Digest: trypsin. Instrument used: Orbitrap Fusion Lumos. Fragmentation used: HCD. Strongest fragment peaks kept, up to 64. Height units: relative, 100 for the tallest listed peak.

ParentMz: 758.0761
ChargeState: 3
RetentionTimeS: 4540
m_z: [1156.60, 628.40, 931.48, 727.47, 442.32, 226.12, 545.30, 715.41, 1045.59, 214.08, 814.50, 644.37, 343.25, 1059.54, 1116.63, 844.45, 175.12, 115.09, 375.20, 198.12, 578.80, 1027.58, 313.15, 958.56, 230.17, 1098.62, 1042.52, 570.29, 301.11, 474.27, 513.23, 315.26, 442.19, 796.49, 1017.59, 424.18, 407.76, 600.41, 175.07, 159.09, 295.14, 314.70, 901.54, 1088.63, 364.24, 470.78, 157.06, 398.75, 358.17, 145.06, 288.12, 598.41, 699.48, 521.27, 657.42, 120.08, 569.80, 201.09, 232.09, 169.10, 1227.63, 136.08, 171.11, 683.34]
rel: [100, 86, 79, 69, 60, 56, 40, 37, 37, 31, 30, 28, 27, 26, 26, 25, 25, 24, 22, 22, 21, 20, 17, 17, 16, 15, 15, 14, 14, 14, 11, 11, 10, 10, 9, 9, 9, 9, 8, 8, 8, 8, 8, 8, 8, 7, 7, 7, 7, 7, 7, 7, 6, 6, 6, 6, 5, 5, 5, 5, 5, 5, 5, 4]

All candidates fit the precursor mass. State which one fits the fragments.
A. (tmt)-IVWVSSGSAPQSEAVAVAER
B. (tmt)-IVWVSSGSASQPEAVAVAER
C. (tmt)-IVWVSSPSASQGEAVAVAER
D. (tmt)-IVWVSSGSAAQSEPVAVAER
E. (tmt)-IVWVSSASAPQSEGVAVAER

Option A, (tmt)-IVWVSSGSAPQSEAVAVAER.

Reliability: near certain, 99%
Fragment matches:
- int SG, 145.06
- int SS-H2O, 157.06
- imm. W, 159.09
- int AP, 169.10
- int AV, 171.11
- int SS, 175.07
- y1, 175.12
- int PQ-CO, 198.12
- int EA, 201.09
- int SSG-H2O, 214.08
- int PQ, 226.12
- whole tag, 230.17
- int SSG, 232.09
- int SEA, 288.12
- int PQS-H2O, 295.14
- int PQS, 313.15
- a1, 315.26
- b1, 343.25
- y3-NH3, 358.17
- y3, 375.20
- int PQSE, 442.19
- b2, 442.32
- y4, 474.27
- int PQSEA, 513.23
- y10-H2O++, 521.27
- y5, 545.30
- y11-H2O++, 569.80
- y11-NH3++, 570.29
- y11++, 578.80
- a3, 600.41
- b3, 628.40
- y6, 644.37
- a4, 699.48
- y7, 715.41
- b4, 727.47
- b5-H2O, 796.49
- b5, 814.50
- y8, 844.45
- b6, 901.54
- y9, 931.48
- b7, 958.56
- a8, 1017.59
- b8-H2O, 1027.58
- y10-NH3, 1042.52
- b8, 1045.59
- y10, 1059.54
- a9, 1088.63
- b9-H2O, 1098.62
- b9, 1116.63
- y11, 1156.60
- y12, 1227.63